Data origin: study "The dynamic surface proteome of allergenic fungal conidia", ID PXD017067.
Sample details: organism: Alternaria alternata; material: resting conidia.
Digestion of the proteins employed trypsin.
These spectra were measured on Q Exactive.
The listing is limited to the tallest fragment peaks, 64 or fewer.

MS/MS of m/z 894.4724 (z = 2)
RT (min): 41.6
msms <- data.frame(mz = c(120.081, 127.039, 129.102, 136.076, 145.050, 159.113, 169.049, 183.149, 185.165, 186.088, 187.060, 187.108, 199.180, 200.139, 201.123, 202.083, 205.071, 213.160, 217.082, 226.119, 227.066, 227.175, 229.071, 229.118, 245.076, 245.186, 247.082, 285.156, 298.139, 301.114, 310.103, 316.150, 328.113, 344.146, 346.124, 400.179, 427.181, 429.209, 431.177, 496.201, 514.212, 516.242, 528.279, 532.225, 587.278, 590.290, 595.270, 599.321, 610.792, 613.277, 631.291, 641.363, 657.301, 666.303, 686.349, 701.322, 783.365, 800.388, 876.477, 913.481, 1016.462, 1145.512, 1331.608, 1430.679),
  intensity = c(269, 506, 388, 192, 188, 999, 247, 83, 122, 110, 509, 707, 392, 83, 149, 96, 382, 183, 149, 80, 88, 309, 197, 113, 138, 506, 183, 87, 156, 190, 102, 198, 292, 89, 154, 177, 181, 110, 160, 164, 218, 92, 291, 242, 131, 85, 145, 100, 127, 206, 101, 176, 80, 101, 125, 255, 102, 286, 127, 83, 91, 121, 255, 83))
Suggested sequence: SVEDTVNSAKDGQVILL
Probability correct: 0.99
Competing matches: none close
Modified residues: none | Calculated mass: 1786.9313 Da | Precursor mass error: -0.6 ppm | Bonds covered: 8 of 16 | Precursor neutral mass: 1786.930 Da | Specificity: one end was not made by the enzyme | Stretches of unproven order: S1-V2, N7-Q13
Peak assignments:
* 159.113 = a(2)
* 187.108 = b(2)
* 227.175 = y(2)-H2O
* 245.186 = y(2)
* 285.156 = int. GQV
* 298.139 = b(3)-H2O
* 301.114 = int. DGQ
* 316.150 = b(3)
* 328.113 = int. EDT-H2O
* 344.146 = int. VED
* 346.124 = int. EDT
* 429.209 = int. KDGQ
* 431.177 = b(4)
* 514.212 = b(5)-H2O
* 532.225 = b(5)
* 613.277 = b(6)-H2O
* 631.291 = b(6)
* 657.301 = b(13)-H2O++
* 666.303 = b(13)++
* 1331.608 = b(13)
* 1430.679 = b(14)